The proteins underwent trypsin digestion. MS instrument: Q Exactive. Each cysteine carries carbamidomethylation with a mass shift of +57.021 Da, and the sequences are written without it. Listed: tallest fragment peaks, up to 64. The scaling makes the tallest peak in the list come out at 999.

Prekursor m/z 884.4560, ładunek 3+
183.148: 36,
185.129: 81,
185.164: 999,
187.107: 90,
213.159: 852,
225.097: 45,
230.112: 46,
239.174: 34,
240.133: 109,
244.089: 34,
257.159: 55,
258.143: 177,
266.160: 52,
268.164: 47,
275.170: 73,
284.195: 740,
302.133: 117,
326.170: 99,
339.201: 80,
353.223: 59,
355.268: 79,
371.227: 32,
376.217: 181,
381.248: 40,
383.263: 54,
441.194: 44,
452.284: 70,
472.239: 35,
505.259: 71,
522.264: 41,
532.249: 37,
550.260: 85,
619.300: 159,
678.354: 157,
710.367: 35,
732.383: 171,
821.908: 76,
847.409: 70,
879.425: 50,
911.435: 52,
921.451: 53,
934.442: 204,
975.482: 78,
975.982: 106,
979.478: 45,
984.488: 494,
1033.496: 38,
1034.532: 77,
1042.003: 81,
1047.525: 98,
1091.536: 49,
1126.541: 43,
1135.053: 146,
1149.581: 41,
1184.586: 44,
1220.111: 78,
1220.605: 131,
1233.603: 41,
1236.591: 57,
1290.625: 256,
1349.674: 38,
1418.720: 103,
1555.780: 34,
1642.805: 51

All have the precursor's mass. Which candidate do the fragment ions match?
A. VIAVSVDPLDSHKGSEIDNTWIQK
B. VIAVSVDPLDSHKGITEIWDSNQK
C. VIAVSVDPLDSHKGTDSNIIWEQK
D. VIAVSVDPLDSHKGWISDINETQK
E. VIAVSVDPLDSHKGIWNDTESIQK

D, peptide VIAVSVDPLDSHKGWISDINETQK. Matched b and y ions by option: 17 for A, 17 for B, 17 for C, 24 for D and 18 for E.

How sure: confident, 99%
Peaks accounted for:
y2 275.170
y3 376.217
y4 505.259
y5 619.300
y6 732.383
y7 847.409
y8 934.442
y9 1047.525
y10 1233.603
y11 1290.625
y12 1418.720
y13 1555.780
y14 1642.805
y14++ 821.908
y15++ 879.425
y17++ 984.488
y18++ 1042.003
y19++ 1091.536
y20++ 1135.053
y21++ 1184.586
y22++ 1220.111
b2 213.159
b3 284.195
b4 383.263
y2-H2O 257.159
y2-NH3 258.143
y17-H2O++ 975.482
y17-NH3++ 975.982
y18-NH3++ 1033.496
y20-NH3++ 1126.541
b5-H2O 452.284
a2 185.164
a4 355.268
int IA 185.129
int VS 187.107
int SH 225.097
int TQ 230.112
int NE 244.089
int HK 266.160
int SVD 302.133
int DPL 326.170
int IAVS 371.227
int DPLD 441.194
int PLDSH 550.260
int PLDSHK 678.354
y22++ iso1 1220.605